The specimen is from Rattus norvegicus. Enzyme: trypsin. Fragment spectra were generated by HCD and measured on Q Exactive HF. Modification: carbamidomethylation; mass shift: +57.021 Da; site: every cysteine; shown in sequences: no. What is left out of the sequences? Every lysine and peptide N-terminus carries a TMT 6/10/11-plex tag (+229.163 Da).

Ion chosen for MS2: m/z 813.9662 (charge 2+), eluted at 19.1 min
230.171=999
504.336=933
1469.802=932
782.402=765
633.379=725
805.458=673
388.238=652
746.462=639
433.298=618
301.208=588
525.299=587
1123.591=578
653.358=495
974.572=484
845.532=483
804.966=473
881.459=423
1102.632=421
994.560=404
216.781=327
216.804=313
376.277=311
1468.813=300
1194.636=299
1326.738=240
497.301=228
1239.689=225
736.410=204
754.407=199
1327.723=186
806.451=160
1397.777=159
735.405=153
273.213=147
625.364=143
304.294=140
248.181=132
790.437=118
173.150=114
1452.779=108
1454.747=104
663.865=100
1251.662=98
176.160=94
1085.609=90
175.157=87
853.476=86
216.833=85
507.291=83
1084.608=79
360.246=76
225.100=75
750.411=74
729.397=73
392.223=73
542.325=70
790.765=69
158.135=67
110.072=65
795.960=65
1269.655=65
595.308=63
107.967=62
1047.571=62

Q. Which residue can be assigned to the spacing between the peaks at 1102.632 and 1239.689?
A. For a gap of 137.057, the match is histidine (H), with residue mass 137.059.

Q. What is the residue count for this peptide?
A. 11 residues in total.

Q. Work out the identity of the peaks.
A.
  376.28 y1
  433.30 y2
  504.34 y3
  633.38 y4
  746.46 y5
  845.53 y6
  974.57 y7
  1102.63 y8
  1239.69 y9
  663.87 y10++
  301.21 b1
  388.24 b2
  525.30 b3
  653.36 b4
  782.40 b5
  994.56 b7
  1123.59 b8
  1194.64 b9
  1251.66 b10
  1085.61 y8-NH3
  507.29 b3-H2O
  273.21 a1
  360.25 a2
  497.30 a3
  625.36 a4
  754.41 a5
  804.97 precursor-H2O++
  805.46 precursor-NH3++
  225.10 internal-SH
  110.07 immonium H
  230.17 whole tag

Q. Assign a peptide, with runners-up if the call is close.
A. ASHQEVLEAGK
Probability: 0.99

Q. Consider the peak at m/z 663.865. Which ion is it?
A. You are looking at y10++ at m/z 663.865, which corresponds to the last 10 residues (SHQEVLEAGK), charge 2+.

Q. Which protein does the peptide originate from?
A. Purine nucleoside phosphorylase (Pnp, P85973), residues 255 to 265.